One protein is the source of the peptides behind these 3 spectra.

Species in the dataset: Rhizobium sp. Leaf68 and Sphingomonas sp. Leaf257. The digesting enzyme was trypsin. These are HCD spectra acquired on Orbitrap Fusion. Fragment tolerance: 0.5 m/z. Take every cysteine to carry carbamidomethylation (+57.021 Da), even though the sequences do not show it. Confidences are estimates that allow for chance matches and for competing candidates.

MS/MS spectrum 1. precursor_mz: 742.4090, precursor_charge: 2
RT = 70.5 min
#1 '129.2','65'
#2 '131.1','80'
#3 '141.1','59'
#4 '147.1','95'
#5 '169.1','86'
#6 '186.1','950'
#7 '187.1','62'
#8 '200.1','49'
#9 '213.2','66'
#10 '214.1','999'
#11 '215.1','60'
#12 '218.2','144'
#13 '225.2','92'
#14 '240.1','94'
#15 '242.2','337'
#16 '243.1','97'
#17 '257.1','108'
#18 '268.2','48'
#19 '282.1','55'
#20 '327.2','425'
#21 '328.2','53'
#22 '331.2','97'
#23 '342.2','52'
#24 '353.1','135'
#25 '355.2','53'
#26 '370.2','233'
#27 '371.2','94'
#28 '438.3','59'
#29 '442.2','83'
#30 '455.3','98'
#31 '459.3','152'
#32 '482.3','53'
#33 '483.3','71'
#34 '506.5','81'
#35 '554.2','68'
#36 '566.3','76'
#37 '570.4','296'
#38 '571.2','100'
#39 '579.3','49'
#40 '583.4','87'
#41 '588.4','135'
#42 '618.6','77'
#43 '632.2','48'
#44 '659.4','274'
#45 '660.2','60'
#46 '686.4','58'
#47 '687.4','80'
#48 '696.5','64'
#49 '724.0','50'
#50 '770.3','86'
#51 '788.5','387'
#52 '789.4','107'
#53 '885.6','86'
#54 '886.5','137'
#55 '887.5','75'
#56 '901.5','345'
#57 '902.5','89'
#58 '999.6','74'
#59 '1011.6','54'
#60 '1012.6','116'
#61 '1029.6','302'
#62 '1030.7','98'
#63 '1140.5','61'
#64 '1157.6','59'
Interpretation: NVIQQIEAEQIAK
Match probability: 99%
Assignments:
m/z 147.1: y1
m/z 218.2: y2
m/z 331.2: y3
m/z 459.3: y4
m/z 588.4: y5
m/z 659.4: y6
m/z 788.5: y7
m/z 901.5: y8
m/z 1029.6: y9
m/z 1157.6: y10
m/z 579.3: y10++
m/z 214.1: b2
m/z 327.2: b3
m/z 455.3: b4
m/z 583.4: b5
m/z 696.5: b6
m/z 129.2: y1-H2O
m/z 200.1: y2-H2O
m/z 1011.6: y9-H2O
m/z 1012.6: y9-NH3
m/z 506.5: y9-H2O++
m/z 1140.5: y10-NH3
m/z 438.3: b4-NH3
m/z 566.3: b5-NH3
m/z 186.1: a2
m/z 442.2: y4-NH3 or y8-H2O++
m/z 570.4: y5-H2O or y10-H2O++
m/z 660.2: y6 isotope
m/z 789.4: y7 isotope
m/z 902.5: y8 isotope
m/z 1030.7: y9 isotope

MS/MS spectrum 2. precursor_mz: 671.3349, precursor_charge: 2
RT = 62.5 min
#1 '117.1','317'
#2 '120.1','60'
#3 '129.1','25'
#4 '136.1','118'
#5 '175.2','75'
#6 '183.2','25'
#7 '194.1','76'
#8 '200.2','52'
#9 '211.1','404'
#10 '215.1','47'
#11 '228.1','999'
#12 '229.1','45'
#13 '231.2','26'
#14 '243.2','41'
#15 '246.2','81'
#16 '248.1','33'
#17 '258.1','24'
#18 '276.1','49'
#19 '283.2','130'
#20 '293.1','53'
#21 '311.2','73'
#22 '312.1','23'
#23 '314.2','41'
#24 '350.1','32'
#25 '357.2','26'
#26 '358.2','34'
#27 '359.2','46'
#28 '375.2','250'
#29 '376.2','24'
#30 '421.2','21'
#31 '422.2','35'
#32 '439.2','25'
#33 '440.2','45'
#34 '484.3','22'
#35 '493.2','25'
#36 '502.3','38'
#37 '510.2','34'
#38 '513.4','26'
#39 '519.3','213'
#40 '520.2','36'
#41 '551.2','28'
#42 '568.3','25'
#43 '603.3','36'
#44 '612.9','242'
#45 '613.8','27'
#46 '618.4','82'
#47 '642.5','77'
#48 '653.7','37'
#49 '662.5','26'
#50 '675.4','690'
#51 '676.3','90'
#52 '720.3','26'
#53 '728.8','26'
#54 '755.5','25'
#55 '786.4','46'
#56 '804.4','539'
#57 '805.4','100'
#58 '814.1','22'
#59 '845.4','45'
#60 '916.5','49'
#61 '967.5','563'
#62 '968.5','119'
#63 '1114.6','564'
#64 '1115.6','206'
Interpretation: VQFYEGVCIAR
Match probability: 99%
Assignments:
m/z 175.2: y1
m/z 246.2: y2
m/z 359.2: y3
m/z 519.3: y4
m/z 618.4: y5
m/z 675.4: y6
m/z 804.4: y7
m/z 967.5: y8
m/z 484.3: y8++
m/z 1114.6: y9
m/z 228.1: b2
m/z 375.2: b3
m/z 502.3: y4-NH3
m/z 786.4: y7-H2O
m/z 612.9: y10-H2O++
m/z 211.1: b2-NH3
m/z 357.2: b3-H2O
m/z 358.2: b3-NH3
m/z 200.2: a2
m/z 120.1: F immonium
m/z 136.1: Y immonium
m/z 376.2: b3 isotope
m/z 676.3: y6 isotope
m/z 968.5: y8 isotope
m/z 1115.6: y9 isotope

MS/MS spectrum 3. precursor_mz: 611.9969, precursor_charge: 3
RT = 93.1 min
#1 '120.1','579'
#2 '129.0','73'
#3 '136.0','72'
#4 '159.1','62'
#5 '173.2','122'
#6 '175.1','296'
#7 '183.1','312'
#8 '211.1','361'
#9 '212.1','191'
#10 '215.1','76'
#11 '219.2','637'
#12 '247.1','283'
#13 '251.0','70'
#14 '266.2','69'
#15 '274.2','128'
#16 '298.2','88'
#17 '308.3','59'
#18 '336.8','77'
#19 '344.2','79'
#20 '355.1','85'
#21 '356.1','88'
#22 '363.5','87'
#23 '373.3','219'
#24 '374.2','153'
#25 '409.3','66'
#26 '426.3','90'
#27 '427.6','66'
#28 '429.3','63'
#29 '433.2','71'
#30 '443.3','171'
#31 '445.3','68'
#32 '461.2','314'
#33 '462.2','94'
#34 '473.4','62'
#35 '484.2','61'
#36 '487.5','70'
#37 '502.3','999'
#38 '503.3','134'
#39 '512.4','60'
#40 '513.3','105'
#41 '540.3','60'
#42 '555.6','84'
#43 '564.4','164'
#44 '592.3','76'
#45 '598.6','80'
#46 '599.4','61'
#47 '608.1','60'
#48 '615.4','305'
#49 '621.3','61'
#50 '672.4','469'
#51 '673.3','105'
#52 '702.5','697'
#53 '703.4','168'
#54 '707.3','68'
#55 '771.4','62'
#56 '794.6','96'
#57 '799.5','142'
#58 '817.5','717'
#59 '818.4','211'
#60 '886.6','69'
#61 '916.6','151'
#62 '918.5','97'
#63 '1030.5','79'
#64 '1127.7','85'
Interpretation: VFPLYSPNVDSIEVVR
Match probability: 99%
Assignments:
m/z 175.1: y1
m/z 274.2: y2
m/z 373.3: y3
m/z 502.3: y4
m/z 615.4: y5
m/z 308.3: y5++
m/z 702.5: y6
m/z 817.5: y7
m/z 409.3: y7++
m/z 916.6: y8
m/z 1030.5: y9
m/z 1127.7: y10
m/z 564.4: y10++
m/z 608.1: y11++
m/z 794.6: y14++
m/z 247.1: b2
m/z 344.2: b3
m/z 707.3: b6
m/z 918.5: b8
m/z 484.2: y4-H2O
m/z 799.5: y7-H2O
m/z 219.2: a2
m/z 429.3: a4
m/z 120.1: F immonium
m/z 136.0: Y immonium
m/z 503.3: y4 isotope
m/z 703.4: y6 isotope
m/z 818.4: y7 isotope

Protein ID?
Large ribosomal subunit protein bL19 (rplS, A0A147J6A2, Sphingomonas sanguinis).

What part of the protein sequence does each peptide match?
NVIQQIEAEQIAK (2-14), VQFYEGVCIAR (44-54), VFPLYSPNVDSIEVVR (77-92).

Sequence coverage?
That is 40 of 130 residues, so 31%.